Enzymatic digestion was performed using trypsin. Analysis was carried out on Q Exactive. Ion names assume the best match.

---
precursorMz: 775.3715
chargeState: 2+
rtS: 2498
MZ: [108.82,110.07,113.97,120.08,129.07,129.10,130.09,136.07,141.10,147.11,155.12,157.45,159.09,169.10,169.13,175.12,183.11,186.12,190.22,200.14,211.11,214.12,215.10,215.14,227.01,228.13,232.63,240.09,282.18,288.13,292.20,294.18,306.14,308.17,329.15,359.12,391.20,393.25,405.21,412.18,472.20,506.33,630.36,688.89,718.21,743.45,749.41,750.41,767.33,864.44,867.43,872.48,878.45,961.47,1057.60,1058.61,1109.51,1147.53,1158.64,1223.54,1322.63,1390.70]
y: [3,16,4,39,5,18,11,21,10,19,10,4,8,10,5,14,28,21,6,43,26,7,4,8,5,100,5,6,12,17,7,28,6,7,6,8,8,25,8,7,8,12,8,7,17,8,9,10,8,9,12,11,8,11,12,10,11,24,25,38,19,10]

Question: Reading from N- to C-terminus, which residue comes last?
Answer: K, that is, lysine.

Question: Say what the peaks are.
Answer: 147.11: y1 +K; 294.18: y2 +F; 393.25: y3 +V; 506.33: y4 +I; 749.41: y6 +NE; 864.44: y7 +D; 1223.54: y10 +DDE; 228.13: b2 +IN; 129.10: y1-H2O; 130.09: y1-NH3; 211.11: b2-NH3; 200.14: a2; 186.12: internal NV-CO; 214.12: internal NV; 215.10: internal VD; 329.15: internal NVD; 359.12: internal EDN; 472.20: internal DNEI; 120.08: F immonium

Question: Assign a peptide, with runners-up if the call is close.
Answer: INVDDEDNEIVFK
Assignment confidence: very high
Other candidates: n/a